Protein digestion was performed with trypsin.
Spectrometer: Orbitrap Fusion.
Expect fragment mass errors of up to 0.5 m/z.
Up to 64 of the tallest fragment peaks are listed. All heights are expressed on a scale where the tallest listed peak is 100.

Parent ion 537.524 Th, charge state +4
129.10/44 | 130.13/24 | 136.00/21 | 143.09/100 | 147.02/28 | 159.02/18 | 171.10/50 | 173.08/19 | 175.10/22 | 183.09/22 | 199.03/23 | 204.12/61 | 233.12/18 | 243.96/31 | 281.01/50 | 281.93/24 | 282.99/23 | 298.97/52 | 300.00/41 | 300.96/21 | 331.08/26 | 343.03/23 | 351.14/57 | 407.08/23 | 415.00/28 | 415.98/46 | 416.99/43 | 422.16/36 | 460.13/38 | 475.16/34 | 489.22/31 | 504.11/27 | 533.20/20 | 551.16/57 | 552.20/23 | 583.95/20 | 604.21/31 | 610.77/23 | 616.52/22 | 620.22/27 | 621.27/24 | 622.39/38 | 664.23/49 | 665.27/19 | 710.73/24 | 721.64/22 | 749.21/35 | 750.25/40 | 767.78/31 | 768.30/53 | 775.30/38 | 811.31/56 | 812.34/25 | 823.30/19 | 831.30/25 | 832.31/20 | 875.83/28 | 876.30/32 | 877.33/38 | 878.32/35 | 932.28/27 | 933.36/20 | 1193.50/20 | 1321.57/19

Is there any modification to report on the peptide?
No modification to report.

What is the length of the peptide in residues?
Number of residues: 19.

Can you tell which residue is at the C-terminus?
K = lysine.

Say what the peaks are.
147.02 (y1), 204.12 (y2), 351.14 (y3), 422.16 (y4), 551.16 (y5), 664.23 (y6), 811.31 (y7), 710.73 (y12^2), 768.30 (y13^2), 875.83 (y15^2), 583.95 (y15^3), 932.28 (y16^2), 171.10 (b2), 129.10 (y1-18), 143.09 (a2), 823.30 (y14-17^2 or y14-18^2), 552.20 (y5+i), 665.27 (y6+i), 812.34 (y7+i)

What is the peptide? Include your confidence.
IGLNSQDVKDEHFIEAFGK
Posterior probability: 99%

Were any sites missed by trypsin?
1 in total, after K9.

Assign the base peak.
That's a2 at m/z 143.09, in other words the first 2 residues (IG), charge 1+, minus CO.

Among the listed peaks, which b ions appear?
b2.

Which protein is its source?
Protein nucleotidyltransferase YdiU (ydiU, Q115Q9), residues 46 to 64.